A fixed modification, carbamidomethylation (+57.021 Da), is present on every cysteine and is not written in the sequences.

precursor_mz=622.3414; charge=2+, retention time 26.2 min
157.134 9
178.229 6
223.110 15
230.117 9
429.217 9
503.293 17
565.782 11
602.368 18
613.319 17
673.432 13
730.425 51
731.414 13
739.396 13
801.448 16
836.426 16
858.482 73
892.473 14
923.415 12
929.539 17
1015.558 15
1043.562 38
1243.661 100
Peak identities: y5 = 503.293, y6 = 602.368, y8 = 730.425, y9 = 801.448, y10 = 858.482, y13 = 1043.562
Match: LSGGAGAGAVGTLGR
Probability correct: 90%
Lower-ranked matches: none
Monoisotopic mass: 1242.6680 Da | Error: +0.2 ppm | Explained intensity: 43% | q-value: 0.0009 | Order not shown by the fragments: L1-S2, G3-A5, G8-A9, G11-R15

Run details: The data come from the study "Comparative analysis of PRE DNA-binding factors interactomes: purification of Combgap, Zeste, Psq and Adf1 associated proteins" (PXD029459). Organism(s): Drosophila melanogaster. The peptides result from digestion with trypsin. The peptides were measured on Orbitrap Fusion Lumos.